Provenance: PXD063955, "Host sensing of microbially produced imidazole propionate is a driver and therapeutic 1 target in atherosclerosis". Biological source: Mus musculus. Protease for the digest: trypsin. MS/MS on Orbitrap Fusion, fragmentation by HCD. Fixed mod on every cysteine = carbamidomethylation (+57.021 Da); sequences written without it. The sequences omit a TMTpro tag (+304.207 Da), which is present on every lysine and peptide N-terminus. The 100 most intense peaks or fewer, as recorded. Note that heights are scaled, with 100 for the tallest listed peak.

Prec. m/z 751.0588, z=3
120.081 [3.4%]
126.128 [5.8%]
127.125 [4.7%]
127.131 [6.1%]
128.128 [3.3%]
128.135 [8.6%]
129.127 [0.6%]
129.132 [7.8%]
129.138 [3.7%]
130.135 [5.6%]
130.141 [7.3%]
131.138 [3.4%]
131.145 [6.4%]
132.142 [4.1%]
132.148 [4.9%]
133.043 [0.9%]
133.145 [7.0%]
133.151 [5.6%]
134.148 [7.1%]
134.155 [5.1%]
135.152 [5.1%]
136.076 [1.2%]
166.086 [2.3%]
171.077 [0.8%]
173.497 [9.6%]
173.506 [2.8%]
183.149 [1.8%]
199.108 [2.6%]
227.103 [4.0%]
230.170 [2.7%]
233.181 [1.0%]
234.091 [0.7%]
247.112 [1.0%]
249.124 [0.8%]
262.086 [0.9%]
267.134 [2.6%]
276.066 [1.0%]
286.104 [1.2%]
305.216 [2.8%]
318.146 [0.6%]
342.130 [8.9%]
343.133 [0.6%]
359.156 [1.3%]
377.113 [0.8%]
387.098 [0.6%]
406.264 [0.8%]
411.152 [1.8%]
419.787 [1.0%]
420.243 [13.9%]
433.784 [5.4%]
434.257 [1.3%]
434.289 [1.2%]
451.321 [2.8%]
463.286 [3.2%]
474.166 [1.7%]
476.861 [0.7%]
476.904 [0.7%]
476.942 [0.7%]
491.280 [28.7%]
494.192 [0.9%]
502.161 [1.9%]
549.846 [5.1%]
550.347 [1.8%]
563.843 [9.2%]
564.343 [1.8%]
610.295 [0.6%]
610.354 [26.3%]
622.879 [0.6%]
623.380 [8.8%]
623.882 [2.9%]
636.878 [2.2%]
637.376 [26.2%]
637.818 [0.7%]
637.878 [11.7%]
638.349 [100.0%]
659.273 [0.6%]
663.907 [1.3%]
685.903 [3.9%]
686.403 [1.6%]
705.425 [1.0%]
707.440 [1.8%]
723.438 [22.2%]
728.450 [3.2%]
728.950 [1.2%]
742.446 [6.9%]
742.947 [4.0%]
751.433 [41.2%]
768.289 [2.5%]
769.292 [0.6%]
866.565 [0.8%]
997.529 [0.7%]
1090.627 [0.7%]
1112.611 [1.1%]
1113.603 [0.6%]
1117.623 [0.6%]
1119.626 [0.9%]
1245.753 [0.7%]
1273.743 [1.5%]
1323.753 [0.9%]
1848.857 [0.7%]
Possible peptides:
  EKPYFPIPEDCTF (secure, 99%)
Chemical formula: C93[13C]14H157N17[15N]4O29S
Error: +0.8 ppm
Share of listed intensity explained: 37%
Backbone bonds with an ion: 8 of 12
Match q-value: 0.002
From protein: Heterogeneous nuclear ribonucleoprotein U (Hnrnpu, Q8VEK3)
Position in protein: 439-451
Neutral mass: 2250.155 Da
Specificity: one end was not made by the enzyme
Order not fixed by the main ion series: P3-Y4, P8-C11
Matched peaks:
| m/z | ion |
|---|---|
| 166.086 | y1 +F |
| 267.134 | y2 +T |
| 768.289 | y6 |
| 434.257 | b1 +E |
| 866.565 | b2 +K |
| 433.784 | b2++ |
| 563.843 | b4++ +PY |
| 1273.743 | b5 +F |
| 637.376 | b5++ |
| 685.903 | b6++ +P |
| 742.446 | b7++ +I |
| 249.124 | y2-H2O |
| 406.264 | a1 |
| 1245.753 | a5 |
| 120.081 | immonium F |
| 133.043 | immonium C(cam) |
| 136.076 | immonium Y |
| 305.216 | cleaved tag |
| 126.128 | reporter ion |
| 127.125 | reporter ion |
| 127.131 | reporter ion |
| 128.128 | reporter ion |
| 128.135 | reporter ion |
| 129.127 | reporter ion |
| 129.132 | reporter ion |
| 129.138 | reporter ion |
| 130.135 | reporter ion |
| 130.141 | reporter ion |
| 131.138 | reporter ion |
| 131.145 | reporter ion |
| 132.142 | reporter ion |
| 132.148 | reporter ion |
| 133.145 | reporter ion |
| 133.151 | reporter ion |
| 134.148 | reporter ion |
| 134.155 | reporter ion |
| 135.152 | reporter ion |
| 434.289 | b2++ iso1 |
| 564.343 | b4++ iso1 |
| 637.878 | b5++ iso1 |
| 686.403 | b6++ iso1 |
| 742.947 | b7++ iso1 |
| 769.292 | y6 iso1 |